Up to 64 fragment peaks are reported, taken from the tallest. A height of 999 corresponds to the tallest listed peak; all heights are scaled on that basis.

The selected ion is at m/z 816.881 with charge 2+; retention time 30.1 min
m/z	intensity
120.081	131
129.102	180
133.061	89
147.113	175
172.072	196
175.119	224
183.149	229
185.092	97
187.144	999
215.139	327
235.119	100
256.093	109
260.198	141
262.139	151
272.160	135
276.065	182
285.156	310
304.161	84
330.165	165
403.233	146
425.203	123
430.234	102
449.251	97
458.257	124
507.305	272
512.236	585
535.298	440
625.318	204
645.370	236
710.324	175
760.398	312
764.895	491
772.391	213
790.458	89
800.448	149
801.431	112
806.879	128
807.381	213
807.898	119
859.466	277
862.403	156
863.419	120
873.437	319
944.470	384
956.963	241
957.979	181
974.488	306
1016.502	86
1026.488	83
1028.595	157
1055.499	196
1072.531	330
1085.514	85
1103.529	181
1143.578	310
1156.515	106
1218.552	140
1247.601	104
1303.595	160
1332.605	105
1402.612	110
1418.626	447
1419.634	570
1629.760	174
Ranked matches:
#1 TLDC(+57.02)AQATFISYDK | almost certain
Mods: carbamidomethylation on C4 | Chemical formula: C71H109N17O25S | Taxon: Homo sapiens | Order not shown by the fragments: T1-L2
Peak annotations:
* 187.144 = a2
* 512.236 = y4
* 1419.634 = y12 M+1
* 1418.626 = y12
* 944.470 = y8
* 1072.531 = y9
* 215.139 = b2
* 873.437 = y7
* 1143.578 = y10
* 772.391 = y6
* 625.318 = y5
* 1055.499 = y9-NH3
* 1103.529 = b10-H2O
* 129.102 = y1-H2O
* 147.113 = y1
* 330.165 = b3
* 1303.595 = y11
* 262.139 = y2
* 120.081 = Imm-F
* 425.203 = y3

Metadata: Sampled organism(s): Homo sapiens. The sample: run type: fraction series; strain: Hep3B; material: cells; health: hepatocellular carcinoma; method: Q Exactive, data-dependent LC-MS/MS; fraction: fraction 3. Which fragmentation method? HCD.